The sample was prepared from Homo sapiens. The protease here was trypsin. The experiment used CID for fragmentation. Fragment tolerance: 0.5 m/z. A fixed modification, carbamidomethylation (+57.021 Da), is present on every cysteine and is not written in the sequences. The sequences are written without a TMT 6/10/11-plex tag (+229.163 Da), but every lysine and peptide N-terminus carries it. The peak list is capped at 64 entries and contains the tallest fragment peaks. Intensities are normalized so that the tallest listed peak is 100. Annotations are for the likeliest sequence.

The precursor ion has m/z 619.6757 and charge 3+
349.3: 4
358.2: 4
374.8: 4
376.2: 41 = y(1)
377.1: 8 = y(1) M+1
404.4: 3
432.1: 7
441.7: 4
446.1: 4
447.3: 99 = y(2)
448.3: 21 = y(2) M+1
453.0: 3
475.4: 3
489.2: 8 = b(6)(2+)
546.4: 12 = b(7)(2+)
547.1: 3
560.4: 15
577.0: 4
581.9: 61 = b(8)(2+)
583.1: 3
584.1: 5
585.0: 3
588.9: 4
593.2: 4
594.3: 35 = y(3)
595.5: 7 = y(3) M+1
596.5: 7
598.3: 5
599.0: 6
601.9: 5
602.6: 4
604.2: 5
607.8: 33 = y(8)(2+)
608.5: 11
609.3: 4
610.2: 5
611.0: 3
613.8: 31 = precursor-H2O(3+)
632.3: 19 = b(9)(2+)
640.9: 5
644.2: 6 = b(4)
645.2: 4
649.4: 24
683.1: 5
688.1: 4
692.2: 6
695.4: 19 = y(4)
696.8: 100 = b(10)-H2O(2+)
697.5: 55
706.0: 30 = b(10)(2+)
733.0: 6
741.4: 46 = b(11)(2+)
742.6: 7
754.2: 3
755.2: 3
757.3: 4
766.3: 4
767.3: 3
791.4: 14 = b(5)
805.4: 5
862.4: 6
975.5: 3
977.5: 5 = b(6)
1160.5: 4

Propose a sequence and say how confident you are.
QSAQFWNATFAK (0.99)

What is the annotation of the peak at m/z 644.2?
The peak at m/z 644.2 belongs to b(4), i.e. the first 4 residues (QSAQ), charge 1+.

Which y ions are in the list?
y1, y2, y3, y4 and y8.

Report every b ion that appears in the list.
b4, b5, b6, b7, b8, b9, b10 and b11.